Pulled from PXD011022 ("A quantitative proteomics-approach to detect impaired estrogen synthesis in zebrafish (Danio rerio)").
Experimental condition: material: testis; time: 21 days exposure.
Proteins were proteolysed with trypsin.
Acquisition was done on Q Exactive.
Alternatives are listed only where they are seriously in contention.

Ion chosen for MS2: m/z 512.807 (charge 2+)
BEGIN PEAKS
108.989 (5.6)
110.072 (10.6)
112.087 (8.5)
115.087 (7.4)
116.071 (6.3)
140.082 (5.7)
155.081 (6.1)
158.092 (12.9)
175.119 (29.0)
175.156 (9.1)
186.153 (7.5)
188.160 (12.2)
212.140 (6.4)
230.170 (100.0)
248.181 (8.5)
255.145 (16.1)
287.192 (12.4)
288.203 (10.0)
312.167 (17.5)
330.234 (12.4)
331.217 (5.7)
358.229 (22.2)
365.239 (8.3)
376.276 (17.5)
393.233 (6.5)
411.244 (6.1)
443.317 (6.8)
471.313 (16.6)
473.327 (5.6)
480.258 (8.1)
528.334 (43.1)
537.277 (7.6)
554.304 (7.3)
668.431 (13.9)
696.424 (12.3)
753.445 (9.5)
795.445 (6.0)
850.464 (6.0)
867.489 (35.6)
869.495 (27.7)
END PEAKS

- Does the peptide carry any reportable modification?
  Yes. To report: a TMT 6/10/11-plex tag on the N-terminus.

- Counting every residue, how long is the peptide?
  Its length is 9 residues.

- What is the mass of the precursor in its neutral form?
  Using (m/z − 1.00728) × 2, the mass is 1023.599 Da.

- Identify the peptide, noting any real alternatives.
  [TMT6plex]-GALGPAGPR
P(correct): 99%

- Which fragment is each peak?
  112.087 immonium R-NH3, 155.081 int GP, 158.092 y1-NH3, 175.119 y1, 230.170 intact tag, 255.145 y2-NH3, 287.192 b1, 312.167 y3-NH3, 330.234 a2, 358.229 b2, 443.317 a3, 471.313 b3, 480.258 y5-NH3, 528.334 b4, 537.277 y6-NH3, 554.304 y6, 668.431 a6, 696.424 b6, 753.445 b7

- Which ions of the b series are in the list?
  b1, b2, b3, b4, b6 and b7.

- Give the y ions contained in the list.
  y1 and y6.

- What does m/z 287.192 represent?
  m/z 287.192 is b1: the first residue (G), charge 1+.